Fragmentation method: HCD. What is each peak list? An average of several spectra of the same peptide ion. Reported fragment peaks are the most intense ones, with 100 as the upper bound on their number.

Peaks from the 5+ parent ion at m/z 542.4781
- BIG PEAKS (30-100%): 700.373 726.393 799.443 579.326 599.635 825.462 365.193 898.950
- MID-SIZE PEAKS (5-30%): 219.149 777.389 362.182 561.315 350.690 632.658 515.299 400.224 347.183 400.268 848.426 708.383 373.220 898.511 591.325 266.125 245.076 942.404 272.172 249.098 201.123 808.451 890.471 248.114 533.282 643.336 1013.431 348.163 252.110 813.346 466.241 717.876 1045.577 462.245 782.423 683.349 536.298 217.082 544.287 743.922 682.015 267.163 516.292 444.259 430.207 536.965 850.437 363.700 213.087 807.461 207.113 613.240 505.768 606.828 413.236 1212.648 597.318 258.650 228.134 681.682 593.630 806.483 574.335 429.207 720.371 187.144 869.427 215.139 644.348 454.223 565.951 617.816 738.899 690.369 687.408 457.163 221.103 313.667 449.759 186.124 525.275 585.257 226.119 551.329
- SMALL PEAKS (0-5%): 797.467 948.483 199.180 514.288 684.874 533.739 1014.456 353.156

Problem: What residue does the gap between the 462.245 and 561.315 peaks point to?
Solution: The residue matching the gap of 99.070 is valine (V), residue mass 99.068.

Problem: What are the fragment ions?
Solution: 373.220 = y3 | 444.259 = y4 | 591.325 = y5 | 720.371 = y6 | 777.389 = y7 | 890.471 = y8 | 1212.648 = y11 | 606.828 = y11++ | 266.125 = b2 | 365.193 = b3 | 462.245 = b4 | 561.315 = b5 | 708.383 = b6 | 248.114 = b2-H2O | 249.098 = b2-NH3 | 347.183 = b3-H2O | 348.163 = b3-NH3 | 544.287 = b5-NH3 | 690.369 = b6-H2O

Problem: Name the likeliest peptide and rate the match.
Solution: QHVPVFVT(+114.04)DEMVGHKLGEFAPTR [secure, 99%]